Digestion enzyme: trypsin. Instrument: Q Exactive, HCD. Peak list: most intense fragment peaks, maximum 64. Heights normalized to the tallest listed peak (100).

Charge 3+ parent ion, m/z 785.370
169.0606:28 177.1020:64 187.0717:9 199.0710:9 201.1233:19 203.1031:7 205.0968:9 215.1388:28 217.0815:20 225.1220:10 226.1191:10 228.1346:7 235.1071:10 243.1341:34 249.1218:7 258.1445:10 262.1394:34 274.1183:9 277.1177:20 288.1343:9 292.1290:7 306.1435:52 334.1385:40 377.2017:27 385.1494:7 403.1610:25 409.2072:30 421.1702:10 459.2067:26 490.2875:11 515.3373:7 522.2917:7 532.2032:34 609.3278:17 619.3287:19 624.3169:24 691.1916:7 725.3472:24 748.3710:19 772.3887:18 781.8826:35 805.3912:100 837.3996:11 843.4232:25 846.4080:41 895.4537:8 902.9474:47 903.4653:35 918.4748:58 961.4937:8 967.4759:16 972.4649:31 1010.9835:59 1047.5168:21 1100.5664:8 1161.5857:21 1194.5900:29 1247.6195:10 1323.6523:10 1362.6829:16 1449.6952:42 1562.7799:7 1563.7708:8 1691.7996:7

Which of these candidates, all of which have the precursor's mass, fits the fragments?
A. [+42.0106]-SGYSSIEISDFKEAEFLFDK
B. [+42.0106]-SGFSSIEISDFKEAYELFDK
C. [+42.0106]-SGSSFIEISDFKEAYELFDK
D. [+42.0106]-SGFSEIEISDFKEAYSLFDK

D.

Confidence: 0.90
What each peak is: b2-H2O (169.0606), int GF-CO (177.1020), b2 (187.0717), int SE-H2O (199.0710), int IS (201.1233), int GF (205.0968), int EI-CO (215.1388), int SE (217.0815), int EI-H2O (225.1220), int FS (235.1071), int EI (243.1341), int KE (258.1445), y2 (262.1394), int GFS-H2O (274.1183), int GFS (292.1290), a3 (306.1435), b3 (334.1385), b4-H2O (403.1610), y3 (409.2072), b4 (421.1702), int SEIE (459.2067), y4 (522.2917), b5-H2O (532.2032), y5 (609.3278), y10²⁺ (624.3169), y12²⁺ (725.3472), y6 (772.3887), y13²⁺ (781.8826), y14-H2O²⁺ (837.3996), y7 (843.4232), y14²⁺ (846.4080), y15²⁺ (902.9474), y16²⁺ (967.4759), y8 (972.4649), y17²⁺ (1010.9835), y9 (1100.5664), y10 (1247.6195), y12 (1449.6952), y13 (1562.7799), y13+i (1563.7708), y14 (1691.7996)